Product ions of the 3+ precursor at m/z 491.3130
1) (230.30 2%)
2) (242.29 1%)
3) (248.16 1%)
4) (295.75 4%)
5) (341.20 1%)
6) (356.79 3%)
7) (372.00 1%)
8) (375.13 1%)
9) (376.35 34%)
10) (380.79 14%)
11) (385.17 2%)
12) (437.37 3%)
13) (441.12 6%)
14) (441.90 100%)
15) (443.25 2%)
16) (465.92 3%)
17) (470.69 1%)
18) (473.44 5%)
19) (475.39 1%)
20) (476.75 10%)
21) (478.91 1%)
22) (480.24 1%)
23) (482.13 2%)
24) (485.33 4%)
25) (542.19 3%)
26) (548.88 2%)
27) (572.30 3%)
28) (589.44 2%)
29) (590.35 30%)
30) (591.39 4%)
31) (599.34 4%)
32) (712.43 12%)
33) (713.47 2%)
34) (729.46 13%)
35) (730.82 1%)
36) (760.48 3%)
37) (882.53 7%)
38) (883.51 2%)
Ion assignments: y1 +K[TMT6plex] = 376.35, y3 +VD = 590.35, y3 2+ = 295.75, y4 +K[Acetyl] = 760.48, y4 2+ = 380.79, y5 2+ +I = 437.37, y6 2+ +G = 465.92, b4 = 542.19, b5 +G = 599.34, b6 +I = 712.43, b6 2+ = 356.79, b7 +K[Acetyl] = 882.53, b7 2+ = 441.90, b9 2+ +VD = 548.88, y3-H2O = 572.30, p-H2O 3+ = 485.33, y3 isotope = 591.39, b6 isotope = 713.47, b7 isotope = 883.51
Peptide: [TMT6plex]-GGVVGIK[Acetyl]VDK[TMT6plex]
Confidence: very strong, 99%
Modifications: a TMT 6/10/11-plex tag on the N-terminus, acetylation on K7 and a TMT 6/10/11-plex tag on K10
Share of listed intensity explained: 81%
Taxon: Homo sapiens
Neutral mass: 1470.917 Da
Residues the ladder does not order: G1-V4, V8-D9

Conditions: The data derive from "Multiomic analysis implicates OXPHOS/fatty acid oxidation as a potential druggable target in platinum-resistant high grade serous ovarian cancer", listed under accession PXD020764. The sample is from Homo sapiens. Conditions of this sample: material: cells; health: high grade serous ovarian cancer; extract: acetyl-lysine peptide enrichment (acetylome); multiplexed conditions: cell line pairs (platinum-sensitive and resistant), carboplatin 8 h, 24 h or vehicle, plus bridge channel. Proteins were cut into peptides with trypsin. For these measurements the instrument was Orbitrap Fusion and fragmentation was done by CID. Fragment tolerance: 0.5 m/z.